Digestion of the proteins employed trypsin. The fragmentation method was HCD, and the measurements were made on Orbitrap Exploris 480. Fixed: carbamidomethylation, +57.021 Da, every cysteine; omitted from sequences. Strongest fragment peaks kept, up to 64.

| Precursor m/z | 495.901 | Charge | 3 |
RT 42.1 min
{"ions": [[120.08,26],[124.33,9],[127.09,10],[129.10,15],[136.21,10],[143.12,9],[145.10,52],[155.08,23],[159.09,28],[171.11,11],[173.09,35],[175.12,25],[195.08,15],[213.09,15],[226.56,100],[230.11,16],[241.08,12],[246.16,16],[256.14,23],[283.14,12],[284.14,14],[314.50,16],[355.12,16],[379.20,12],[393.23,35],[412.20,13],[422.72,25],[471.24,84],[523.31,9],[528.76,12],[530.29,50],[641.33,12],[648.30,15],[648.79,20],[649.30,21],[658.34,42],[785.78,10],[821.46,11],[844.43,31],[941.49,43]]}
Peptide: ATQEDPWQHFAR
Posterior probability: 99%
Modified residues: none
Elemental formula: C66H92N20O20
Explained intensity: 72%
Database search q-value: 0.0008
Observed mass: 1484.681 Da
Assigned peaks: y7(2+) 471.24, a2 145.10, y4 530.29, y7 941.49, y5 658.34, y3 393.23, b2 173.09, y6 844.43, imm. W 159.09, imm. F 120.08, y1 175.12, y6(2+) 422.72, int PW-CO 256.14, b2-H2O 155.08, y10-NH3(2+) M+1 649.30, y10-NH3(2+) 648.79, int TQ 230.11, y2 246.16, y10-H2O(2+) 648.30, int DP 213.09, int PW 284.14, int PWQ 412.20, y8(2+) 528.76, b3-H2O 283.14, y5-NH3 641.33